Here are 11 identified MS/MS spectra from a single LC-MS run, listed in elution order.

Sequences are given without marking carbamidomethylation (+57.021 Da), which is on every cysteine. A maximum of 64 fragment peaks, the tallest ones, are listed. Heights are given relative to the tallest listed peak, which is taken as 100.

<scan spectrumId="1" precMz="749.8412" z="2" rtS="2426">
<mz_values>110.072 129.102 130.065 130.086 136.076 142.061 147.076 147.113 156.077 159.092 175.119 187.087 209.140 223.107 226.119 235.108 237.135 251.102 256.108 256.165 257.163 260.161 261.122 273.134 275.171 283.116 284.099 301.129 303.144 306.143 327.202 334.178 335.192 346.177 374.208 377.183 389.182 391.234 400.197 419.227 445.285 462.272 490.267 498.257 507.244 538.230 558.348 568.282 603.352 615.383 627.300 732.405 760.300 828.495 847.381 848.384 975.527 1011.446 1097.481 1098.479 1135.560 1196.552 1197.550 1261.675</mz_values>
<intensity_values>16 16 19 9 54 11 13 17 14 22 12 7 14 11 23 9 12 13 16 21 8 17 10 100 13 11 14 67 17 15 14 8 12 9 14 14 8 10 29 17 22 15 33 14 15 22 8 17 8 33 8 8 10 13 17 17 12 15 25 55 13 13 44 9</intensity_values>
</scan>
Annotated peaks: 129.102 -> y1-H2O; 130.086 -> y1-NH3; 136.076 -> Imm-Y; 147.113 -> y1; 159.092 -> Imm-W; 273.134 -> a2; 283.116 -> b2-H2O; 284.099 -> b2-NH3; 301.129 -> b2; 335.192 -> y3; 400.197 -> b3; 498.257 -> y4; 627.300 -> y5; 847.381 -> y7; 848.384 -> y7 13C; 1097.481 -> y9; 1098.479 -> y9 13C; 1196.552 -> y10; 1197.550 -> y10 13C
Suggested sequence: NWVSYGYEYTSK isolated at M+2 0.99

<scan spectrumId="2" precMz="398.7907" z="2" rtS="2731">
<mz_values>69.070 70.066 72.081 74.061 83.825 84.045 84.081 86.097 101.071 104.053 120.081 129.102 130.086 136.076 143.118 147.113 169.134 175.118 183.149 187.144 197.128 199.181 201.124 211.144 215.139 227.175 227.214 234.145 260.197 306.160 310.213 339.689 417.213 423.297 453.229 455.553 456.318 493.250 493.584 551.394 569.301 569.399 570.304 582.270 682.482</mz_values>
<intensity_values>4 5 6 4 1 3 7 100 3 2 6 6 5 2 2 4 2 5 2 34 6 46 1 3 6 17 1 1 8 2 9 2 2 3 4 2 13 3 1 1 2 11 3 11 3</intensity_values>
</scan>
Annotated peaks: 70.066 -> Imm-P; 72.081 -> Imm-V; 84.081 -> Imm-K-NH3; 86.097 -> Imm-L/I; 129.102 -> y1-H2O; 130.086 -> y1-NH3; 147.113 -> y1; 169.134 -> internal PV-CO; 183.149 -> internal LP-CO; 197.128 -> internal PV; 199.181 -> a2; 211.144 -> internal LP; 227.175 -> b2; 260.197 -> y2; 310.213 -> internal LPV; 423.297 -> internal ILPV; 456.318 -> y4; 569.399 -> y5; 682.482 -> y6
Suggested sequence: IILPVIK isolated at M+1 0.98

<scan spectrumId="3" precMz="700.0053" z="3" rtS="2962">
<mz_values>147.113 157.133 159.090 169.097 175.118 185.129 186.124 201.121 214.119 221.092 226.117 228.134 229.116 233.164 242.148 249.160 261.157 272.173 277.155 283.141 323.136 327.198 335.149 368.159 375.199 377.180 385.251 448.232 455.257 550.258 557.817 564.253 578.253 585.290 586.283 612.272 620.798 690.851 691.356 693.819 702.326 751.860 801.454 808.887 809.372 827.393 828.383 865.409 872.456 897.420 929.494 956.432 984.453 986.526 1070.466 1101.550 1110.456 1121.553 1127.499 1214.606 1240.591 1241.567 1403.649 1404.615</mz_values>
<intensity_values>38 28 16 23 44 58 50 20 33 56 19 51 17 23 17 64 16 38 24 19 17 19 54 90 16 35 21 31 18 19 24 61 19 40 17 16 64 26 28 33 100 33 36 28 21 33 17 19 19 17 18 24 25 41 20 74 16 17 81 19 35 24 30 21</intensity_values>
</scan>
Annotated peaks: 175.118 -> y1; 186.124 -> internal NV-CO; 214.119 -> internal NV; 221.092 -> b2; 228.134 -> internal LN; 233.164 -> internal FL-CO; 249.160 -> internal YL-CO; 261.157 -> internal FL; 277.155 -> internal YL; 335.149 -> y2; 368.159 -> b3; 375.199 -> internal FLN; 377.180 -> internal NVY; 448.232 -> y3; 564.253 -> y9++; 578.253 -> b5-NH3; 585.290 -> y4; 612.272 -> y10-NH3++; 620.798 -> y10++; 693.819 -> y11-NH3++; 702.326 -> y11++; 751.860 -> y12++; 808.887 -> y13++; 827.393 -> y6; 865.409 -> y14++; 956.432 -> y7; 1070.466 -> y8; 1110.456 -> y9-NH3; 1127.499 -> y9; 1240.591 -> y10; 1403.649 -> y11
Suggested sequence: YGFLNVYLGNENQHICR isolated at M+1 0.99

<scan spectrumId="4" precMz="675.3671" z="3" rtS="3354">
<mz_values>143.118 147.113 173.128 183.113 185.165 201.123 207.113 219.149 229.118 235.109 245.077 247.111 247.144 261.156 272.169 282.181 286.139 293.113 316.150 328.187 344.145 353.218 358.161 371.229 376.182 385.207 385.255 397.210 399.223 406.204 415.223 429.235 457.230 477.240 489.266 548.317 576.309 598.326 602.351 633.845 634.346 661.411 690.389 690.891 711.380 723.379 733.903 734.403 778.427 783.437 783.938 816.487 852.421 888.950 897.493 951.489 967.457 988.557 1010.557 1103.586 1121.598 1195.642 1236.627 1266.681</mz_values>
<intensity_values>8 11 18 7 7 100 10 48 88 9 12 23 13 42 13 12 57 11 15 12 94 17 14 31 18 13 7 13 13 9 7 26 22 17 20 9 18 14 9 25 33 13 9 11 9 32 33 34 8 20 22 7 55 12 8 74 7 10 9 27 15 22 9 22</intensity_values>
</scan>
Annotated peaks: 147.113 -> y1; 201.123 -> a2; 229.118 -> b2; 245.077 -> internal ED; 261.156 -> y2; 316.150 -> a3; 328.187 -> internal DIV; 344.145 -> b3; 358.161 -> internal EDI; 371.229 -> internal VSIA; 376.182 -> y3; 429.235 -> a4; 457.230 -> b4; 489.266 -> y4; 598.326 -> y12++; 602.351 -> y5; 633.845 -> y13++; 634.346 -> y13++ 13C; 690.389 -> y14++; 690.891 -> y14++ 13C; 733.903 -> y15++; 734.403 -> y15++ 13C; 783.437 -> y16++; 783.938 -> y16++ 13C; 816.487 -> y7; 897.493 -> y18++; 1010.557 -> y9; 1121.598 -> y11-NH3; 1195.642 -> y12; 1266.681 -> y13
Suggested sequence: VEDIVSIAGGAGHTLILDNK isolated at M+2 0.99

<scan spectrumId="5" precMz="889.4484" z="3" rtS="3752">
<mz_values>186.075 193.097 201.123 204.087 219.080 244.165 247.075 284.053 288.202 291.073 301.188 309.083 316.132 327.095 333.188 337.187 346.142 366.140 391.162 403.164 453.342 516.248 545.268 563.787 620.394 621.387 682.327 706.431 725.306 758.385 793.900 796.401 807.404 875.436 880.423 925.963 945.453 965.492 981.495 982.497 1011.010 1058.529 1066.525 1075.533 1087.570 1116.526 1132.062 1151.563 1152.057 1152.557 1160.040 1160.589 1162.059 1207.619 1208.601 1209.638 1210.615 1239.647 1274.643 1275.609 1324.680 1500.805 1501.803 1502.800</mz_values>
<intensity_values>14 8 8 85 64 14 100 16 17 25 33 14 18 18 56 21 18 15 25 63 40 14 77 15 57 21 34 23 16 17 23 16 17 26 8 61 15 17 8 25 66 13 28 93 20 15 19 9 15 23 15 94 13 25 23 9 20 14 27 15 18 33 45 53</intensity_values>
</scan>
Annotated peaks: 219.080 -> a2; 247.075 -> b2; 333.188 -> y3; 346.142 -> b3; 403.164 -> b4; 516.248 -> b5; 545.268 -> y5; 682.327 -> y6; 758.385 -> y14++; 793.900 -> y15++; 875.436 -> y16++; 925.963 -> y17++; 982.497 -> y18++; 1011.010 -> y19++; 1066.525 -> y20-H2O++; 1075.533 -> y20++; 1132.062 -> y21++; 1152.057 -> y22-NH3++; 1152.557 -> y22-NH3++ 13C; 1160.589 -> y22++
Suggested sequence: DMVGIEGITYAGNHGLEILHPDGTR isolated at M+1 0.90

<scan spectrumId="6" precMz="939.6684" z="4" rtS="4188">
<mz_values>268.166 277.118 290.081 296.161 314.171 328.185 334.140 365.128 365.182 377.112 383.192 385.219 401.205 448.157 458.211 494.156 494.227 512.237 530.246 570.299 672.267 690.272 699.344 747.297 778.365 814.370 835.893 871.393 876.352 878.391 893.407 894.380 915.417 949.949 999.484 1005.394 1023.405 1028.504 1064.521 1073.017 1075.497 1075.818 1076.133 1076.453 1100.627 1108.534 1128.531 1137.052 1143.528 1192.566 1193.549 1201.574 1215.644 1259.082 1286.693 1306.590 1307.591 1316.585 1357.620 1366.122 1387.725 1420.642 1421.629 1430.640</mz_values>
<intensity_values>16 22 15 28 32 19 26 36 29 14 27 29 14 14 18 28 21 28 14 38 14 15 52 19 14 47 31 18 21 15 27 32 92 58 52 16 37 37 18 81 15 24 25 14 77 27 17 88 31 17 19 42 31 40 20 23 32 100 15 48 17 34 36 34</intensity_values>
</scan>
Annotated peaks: 277.118 -> internal FE; 290.081 -> internal EC; 296.161 -> b3-H2O; 314.171 -> b3; 328.185 -> internal VID; 334.140 -> internal GFE; 365.128 -> internal CGF; 377.112 -> internal SEC; 383.192 -> b4-H2O; 385.219 -> y3; 401.205 -> b4; 458.211 -> y8++; 512.237 -> b5-H2O; 530.246 -> b5; 570.299 -> y5; 672.267 -> b6-H2O; 690.272 -> b6; 699.344 -> y6; 747.297 -> b7; 814.370 -> y7; 835.893 -> y14++; 876.352 -> b8-H2O; 893.407 -> y15++; 915.417 -> y8; 949.949 -> y16++; 999.484 -> y17++; 1005.394 -> b9-H2O; 1023.405 -> b9; 1028.504 -> y9; 1073.017 -> y18++; 1108.534 -> y19++; 1128.531 -> y20-NH3++; 1137.052 -> y20++; 1143.528 -> y10; 1192.566 -> y21-H2O++; 1201.574 -> y21++; 1259.082 -> y22++; 1306.590 -> y11; 1307.591 -> y23-H2O++; 1316.585 -> y23++; 1357.620 -> y24-NH3++; 1366.122 -> y24++; 1420.642 -> y12; 1430.640 -> y25++
Suggested sequence: ELASECGFEVDDEGAFVIDHLNYDITDEGQHTK isolated at M+2 0.99

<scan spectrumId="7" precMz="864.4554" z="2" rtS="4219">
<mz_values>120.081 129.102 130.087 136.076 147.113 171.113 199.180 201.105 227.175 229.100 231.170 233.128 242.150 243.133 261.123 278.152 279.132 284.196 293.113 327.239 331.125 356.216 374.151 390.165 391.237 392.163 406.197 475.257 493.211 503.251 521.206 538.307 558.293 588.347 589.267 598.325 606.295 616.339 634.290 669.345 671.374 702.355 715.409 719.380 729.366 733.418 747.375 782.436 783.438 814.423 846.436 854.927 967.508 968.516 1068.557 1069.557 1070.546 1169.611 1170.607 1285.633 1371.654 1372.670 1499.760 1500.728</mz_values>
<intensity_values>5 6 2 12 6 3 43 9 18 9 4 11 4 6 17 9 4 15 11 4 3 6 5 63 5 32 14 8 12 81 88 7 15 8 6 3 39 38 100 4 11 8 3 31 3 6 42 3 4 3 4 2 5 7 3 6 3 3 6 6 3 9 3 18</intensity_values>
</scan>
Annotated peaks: 120.081 -> Imm-F; 129.102 -> y1-H2O; 130.087 -> y1-NH3; 147.113 -> y1; 199.180 -> a2; 227.175 -> b2; 261.123 -> y2-NH3; 278.152 -> y2; 284.196 -> b3; 391.237 -> y3; 538.307 -> y4; 669.345 -> y5; 782.436 -> y6; 783.438 -> y6 13C; 854.927 -> prec-NH3++; 967.508 -> y8; 968.516 -> y8 13C; 1068.557 -> y9; 1069.557 -> y9 13C; 1169.611 -> y10; 1170.607 -> y10 13C; 1371.654 -> y12
Suggested sequence: IIGASDTTGQLMFLMK isolated at M+2 0.99

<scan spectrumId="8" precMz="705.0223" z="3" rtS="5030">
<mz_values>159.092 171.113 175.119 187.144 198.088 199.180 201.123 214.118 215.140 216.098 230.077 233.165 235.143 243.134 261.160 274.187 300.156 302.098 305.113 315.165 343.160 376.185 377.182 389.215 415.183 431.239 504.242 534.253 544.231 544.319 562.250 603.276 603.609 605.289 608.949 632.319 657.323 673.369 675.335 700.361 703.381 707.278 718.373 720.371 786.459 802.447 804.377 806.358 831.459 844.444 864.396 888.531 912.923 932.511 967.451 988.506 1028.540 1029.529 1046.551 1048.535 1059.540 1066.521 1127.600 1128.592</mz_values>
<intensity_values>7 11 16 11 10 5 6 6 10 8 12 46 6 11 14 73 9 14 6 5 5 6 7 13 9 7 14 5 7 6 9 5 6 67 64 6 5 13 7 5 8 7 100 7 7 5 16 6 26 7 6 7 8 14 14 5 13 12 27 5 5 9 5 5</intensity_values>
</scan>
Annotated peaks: 175.119 -> y1; 187.144 -> internal TL-CO; 198.088 -> internal NT-H2O; 214.118 -> internal VN; 215.140 -> internal TL; 216.098 -> internal NT; 233.165 -> a2; 243.134 -> internal EL; 261.160 -> b2; 274.187 -> y2; 300.156 -> internal GEL; 302.098 -> internal DGE; 315.165 -> internal VNT; 376.185 -> b3; 377.182 -> internal YVN; 389.215 -> y3; 415.183 -> internal DGEL; 504.242 -> y4; 534.253 -> a5; 562.250 -> b5; 605.289 -> y5; 657.323 -> b6-H2O; 675.335 -> b6; 700.361 -> y6-H2O; 718.373 -> y6; 804.377 -> b7; 831.459 -> y7; 932.511 -> y8; 967.451 -> b8; 1028.540 -> y9-H2O; 1029.529 -> y9-NH3; 1046.551 -> y9; 1127.600 -> y10-H2O; 1128.592 -> y10-NH3
Suggested sequence: LFDGELEYVNTLLTDDVR isolated at M+1 0.99

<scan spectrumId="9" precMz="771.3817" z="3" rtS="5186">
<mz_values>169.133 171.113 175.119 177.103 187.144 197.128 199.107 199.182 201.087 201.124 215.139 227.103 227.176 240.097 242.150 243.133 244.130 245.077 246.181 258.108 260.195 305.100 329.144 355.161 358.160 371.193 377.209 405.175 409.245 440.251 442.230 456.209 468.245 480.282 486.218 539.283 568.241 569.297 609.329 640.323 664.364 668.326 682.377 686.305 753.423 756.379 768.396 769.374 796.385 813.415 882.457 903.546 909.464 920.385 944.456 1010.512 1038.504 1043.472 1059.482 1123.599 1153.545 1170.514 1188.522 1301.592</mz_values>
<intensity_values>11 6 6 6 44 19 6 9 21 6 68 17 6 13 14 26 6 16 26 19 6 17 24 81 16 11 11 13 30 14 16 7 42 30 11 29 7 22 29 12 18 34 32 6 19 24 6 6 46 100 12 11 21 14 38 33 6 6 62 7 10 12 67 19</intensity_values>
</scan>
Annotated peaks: 171.113 -> internal TP-CO; 187.144 -> a2; 197.128 -> b2-H2O; 199.107 -> internal TP; 201.087 -> internal AE; 215.139 -> b2; 227.103 -> internal PE; 240.097 -> internal EQ-H2O; 242.150 -> internal QI; 243.133 -> internal IE; 245.077 -> internal ED; 246.181 -> y2; 258.108 -> internal EQ; 329.144 -> internal AEQ; 355.161 -> internal PEQ; 358.160 -> internal IED; 371.193 -> internal EQI; 405.175 -> internal GFEA; 409.245 -> y3; 442.230 -> internal EQIA; 456.209 -> internal TPEQ; 468.245 -> internal PEQI; 480.282 -> y4; 486.218 -> internal QIED; 539.283 -> internal PEQIA; 569.297 -> b5; 609.329 -> y5; 664.364 -> b6-H2O; 668.326 -> internal PEQIAE; 682.377 -> b6; 796.385 -> y7-NH3; 813.415 -> y7; 882.457 -> b8; 944.456 -> y8; 1010.512 -> b9; 1059.482 -> y9; 1123.599 -> b10; 1170.514 -> y10-H2O; 1188.522 -> y10
Suggested sequence: ITPEQIAEQIEDMGFEAYVK isolated at M+1 0.99

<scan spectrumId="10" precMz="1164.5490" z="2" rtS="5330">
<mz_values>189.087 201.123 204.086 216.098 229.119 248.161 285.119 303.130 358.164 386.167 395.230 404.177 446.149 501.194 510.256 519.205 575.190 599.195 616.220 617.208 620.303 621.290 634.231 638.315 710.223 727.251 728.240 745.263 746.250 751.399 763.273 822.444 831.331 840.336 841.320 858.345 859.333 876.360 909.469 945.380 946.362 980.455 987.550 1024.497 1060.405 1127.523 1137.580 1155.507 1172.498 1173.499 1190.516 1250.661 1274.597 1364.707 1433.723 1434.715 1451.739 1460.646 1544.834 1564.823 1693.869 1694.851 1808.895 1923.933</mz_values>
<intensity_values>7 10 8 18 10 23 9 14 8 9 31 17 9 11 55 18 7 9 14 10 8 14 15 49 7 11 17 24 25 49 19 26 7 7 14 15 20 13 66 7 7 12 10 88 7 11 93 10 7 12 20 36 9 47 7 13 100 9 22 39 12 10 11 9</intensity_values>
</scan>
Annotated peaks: 189.087 -> b2; 201.123 -> internal LS; 216.098 -> internal NT; 229.119 -> internal LD; 248.161 -> y2; 285.119 -> b3-H2O; 303.130 -> b3; 358.164 -> internal DEL; 386.167 -> b4-H2O; 395.230 -> y3; 404.177 -> b4; 446.149 -> internal NTDD; 501.194 -> b5-H2O; 510.256 -> y4; 519.205 -> b5; 616.220 -> b6-H2O; 617.208 -> b6-NH3; 620.303 -> y5-H2O; 621.290 -> y5-NH3; 634.231 -> b6; 638.315 -> y5; 745.263 -> b7-H2O; 746.250 -> b7-NH3; 751.399 -> y6; 763.273 -> b7; 822.444 -> y7; 858.345 -> b8-H2O; 859.333 -> b8-NH3; 876.360 -> b8; 909.469 -> y8; 945.380 -> b9-H2O; 946.362 -> b9-NH3; 1024.497 -> y9; 1060.405 -> b10-NH3; 1137.580 -> y10; 1172.498 -> b11-H2O; 1173.499 -> b11-NH3; 1190.516 -> b11; 1250.661 -> y11; 1364.707 -> y12; 1433.723 -> y13-H2O; 1434.715 -> y13-NH3; 1451.739 -> y13; 1564.823 -> y14; 1693.869 -> y15; 1808.895 -> y16; 1923.933 -> y17
Suggested sequence: TSNTDDELSNLLDSALQDFTK isolated at M+1 0.99

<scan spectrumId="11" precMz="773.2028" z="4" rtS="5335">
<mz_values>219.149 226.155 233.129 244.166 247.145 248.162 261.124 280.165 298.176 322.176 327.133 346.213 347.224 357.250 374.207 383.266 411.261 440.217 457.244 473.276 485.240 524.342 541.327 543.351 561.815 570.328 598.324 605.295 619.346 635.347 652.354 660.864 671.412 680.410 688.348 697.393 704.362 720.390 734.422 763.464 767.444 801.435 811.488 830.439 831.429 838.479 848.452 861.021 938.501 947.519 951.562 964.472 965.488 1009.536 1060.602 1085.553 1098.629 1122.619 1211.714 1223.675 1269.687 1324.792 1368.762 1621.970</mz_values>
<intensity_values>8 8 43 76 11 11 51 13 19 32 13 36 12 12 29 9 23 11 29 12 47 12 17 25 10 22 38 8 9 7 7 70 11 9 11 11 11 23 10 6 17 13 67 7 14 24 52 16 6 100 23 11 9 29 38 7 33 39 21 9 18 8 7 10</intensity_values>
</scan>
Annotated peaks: 244.166 -> a3; 248.162 -> y2; 280.165 -> y8+++; 298.176 -> internal PSL; 346.213 -> internal FVV; 411.261 -> internal PSLL; 524.342 -> internal PSLLL; 541.327 -> y15+++; 543.351 -> y5; 561.815 -> b10++; 635.347 -> b11++; 671.412 -> internal PSLLLF; 680.410 -> y6; 734.422 -> b13++; 767.444 -> y7; 811.488 -> y15++; 838.479 -> y8; 861.021 -> y16++; 951.562 -> y9; 1009.536 -> b9; 1098.629 -> y10; 1122.619 -> b10; 1211.714 -> y11; 1269.687 -> b11; 1324.792 -> y12; 1368.762 -> b12; 1621.970 -> y15
Suggested sequence: ALSTYKPTFLFVVPSLLLFLASHPVVTK isolated at M+1 0.99

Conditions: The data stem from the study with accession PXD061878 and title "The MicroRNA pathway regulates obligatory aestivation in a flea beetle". Sample: Psylliodes chrysocephalus. The study asks whether the microRNA pathway regulates obligatory summer dormancy (aestivation) in the cabbage stem flea beetle. Female adults fed dsRNA against Dicer-1 and Drosha, or control dsRNA against GFP, were sampled before aestivation (5 days) and during aestivation (15 days), with controls also at 30 days. Whole-body proteomes were compared by label-free quantification. Sample conditions: material: whole body, adult females (pool of 4). Proteolytic enzyme: trypsin. Measured on Q Exactive (HCD).